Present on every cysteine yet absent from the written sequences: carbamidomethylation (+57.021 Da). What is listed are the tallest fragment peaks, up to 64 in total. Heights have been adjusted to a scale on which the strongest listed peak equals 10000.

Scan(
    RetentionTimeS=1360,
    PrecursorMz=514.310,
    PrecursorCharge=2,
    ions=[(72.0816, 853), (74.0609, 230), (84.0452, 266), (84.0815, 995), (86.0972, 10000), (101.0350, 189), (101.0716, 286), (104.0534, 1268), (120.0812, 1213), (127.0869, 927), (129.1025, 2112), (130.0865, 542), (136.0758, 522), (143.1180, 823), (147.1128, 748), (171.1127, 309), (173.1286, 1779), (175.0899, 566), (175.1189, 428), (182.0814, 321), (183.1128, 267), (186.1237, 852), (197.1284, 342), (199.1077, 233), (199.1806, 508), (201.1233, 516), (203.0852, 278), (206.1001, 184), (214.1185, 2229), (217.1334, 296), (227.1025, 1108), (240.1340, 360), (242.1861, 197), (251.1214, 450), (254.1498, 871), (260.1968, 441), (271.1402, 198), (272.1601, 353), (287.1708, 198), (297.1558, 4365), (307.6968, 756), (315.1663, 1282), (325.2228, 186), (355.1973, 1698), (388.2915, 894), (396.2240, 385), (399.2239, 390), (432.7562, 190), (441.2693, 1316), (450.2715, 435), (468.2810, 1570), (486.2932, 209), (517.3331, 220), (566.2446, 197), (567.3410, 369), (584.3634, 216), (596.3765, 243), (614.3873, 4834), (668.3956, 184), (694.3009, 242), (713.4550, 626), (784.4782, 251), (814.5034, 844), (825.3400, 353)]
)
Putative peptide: (carb)-GITVPEKLK (almost certain, 99%)
Chemical formula: C46H82N12O14; Share of listed intensity explained: 74%; Protein match: Serine--tRNA ligase, cytoplasmic (SARS1, P49591); Protein's organism: Homo sapiens
Matched peaks:
m/z 72.0816: Imm-V
m/z 74.0609: Imm-T
m/z 84.0452: Imm-E-H2O
m/z 84.0815: Imm-K-NH3
m/z 86.0972: Imm-L/I
m/z 101.0350: b1
m/z 129.1025: y1-H2O
m/z 130.0865: y1-NH3
m/z 147.1128: y1
m/z 173.1286: int TV-CO
m/z 183.1128: int TV-H2O
m/z 186.1237: a2
m/z 197.1284: int VP
m/z 199.1077: int PE-CO
m/z 201.1233: int TV
m/z 214.1185: b2
m/z 227.1025: int PE
m/z 242.1861: y2-H2O
m/z 260.1968: y2
m/z 287.1708: a3
m/z 297.1558: b3-H2O
m/z 307.6968: y5++
m/z 315.1663: b3
m/z 355.1973: int PEK
m/z 388.2915: y3
m/z 396.2240: b4-H2O
m/z 468.2810: int PEKL
m/z 517.3331: y4
m/z 596.3765: y5-H2O
m/z 614.3873: y5
m/z 713.4550: y6
m/z 814.5034: y7

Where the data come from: Source species: Homo sapiens. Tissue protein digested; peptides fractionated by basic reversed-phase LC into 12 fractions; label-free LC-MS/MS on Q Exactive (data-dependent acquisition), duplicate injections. Sample details: material: lung tissue; clinical group: lung squamous cell carcinoma tumor; method: label-free LC-MS/MS, Q Exactive, basic reversed-phase fractionation; fraction: bRPLC fraction 11. The proteins had been digested by trypsin. Fragmentation = HCD.